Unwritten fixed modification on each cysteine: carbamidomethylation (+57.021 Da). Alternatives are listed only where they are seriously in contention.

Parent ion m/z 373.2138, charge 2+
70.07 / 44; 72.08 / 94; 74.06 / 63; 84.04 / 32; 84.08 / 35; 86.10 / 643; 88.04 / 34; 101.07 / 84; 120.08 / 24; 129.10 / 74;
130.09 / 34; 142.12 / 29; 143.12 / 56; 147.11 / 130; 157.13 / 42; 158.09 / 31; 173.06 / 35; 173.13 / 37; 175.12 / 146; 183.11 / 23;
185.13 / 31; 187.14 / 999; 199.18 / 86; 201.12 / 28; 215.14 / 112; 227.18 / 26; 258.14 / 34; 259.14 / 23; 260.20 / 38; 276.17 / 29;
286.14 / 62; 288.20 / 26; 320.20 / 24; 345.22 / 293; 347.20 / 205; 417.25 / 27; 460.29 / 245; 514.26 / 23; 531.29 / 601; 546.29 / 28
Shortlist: {"TIADGLR": 0.80, "something else": 0.20}
Peak annotations:
70.07 / 44 = ?; 72.08 / 94 = ?; 74.06 / 63 = a(1); 84.04 / 32 = ?; 84.08 / 35 = ?; 86.10 / 643 = Imm-L/I; 88.04 / 34 = Imm-D; 101.07 / 84 = ?; 120.08 / 24 = ?; 129.10 / 74 = ?;
130.09 / 34 = ?; 142.12 / 29 = ?; 143.12 / 56 = ?; 147.11 / 130 = ?; 157.13 / 42 = internal IA-CO; 158.09 / 31 = y(1)-NH3; 173.06 / 35 = internal DG; 173.13 / 37 = ?; 175.12 / 146 = y(1); 183.11 / 23 = ?;
185.13 / 31 = internal IA; 187.14 / 999 = a(2); 199.18 / 86 = ?; 201.12 / 28 = ?; 215.14 / 112 = b(2); 227.18 / 26 = ?; 258.14 / 34 = ?; 259.14 / 23 = ?; 260.20 / 38 = ?; 276.17 / 29 = ?;
286.14 / 62 = internal DGL; 288.20 / 26 = y(2); 320.20 / 24 = ?; 345.22 / 293 = y(3); 347.20 / 205 = ?; 417.25 / 27 = ?; 460.29 / 245 = ?; 514.26 / 23 = y(5)-NH3; 531.29 / 601 = y(5); 546.29 / 28 = ?

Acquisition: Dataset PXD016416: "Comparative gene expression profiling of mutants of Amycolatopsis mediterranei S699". Species of origin: Amycolatopsis mediterranei S699. Recorded for this sample: material: cells. The protease here was trypsin. Data were collected on Q Exactive.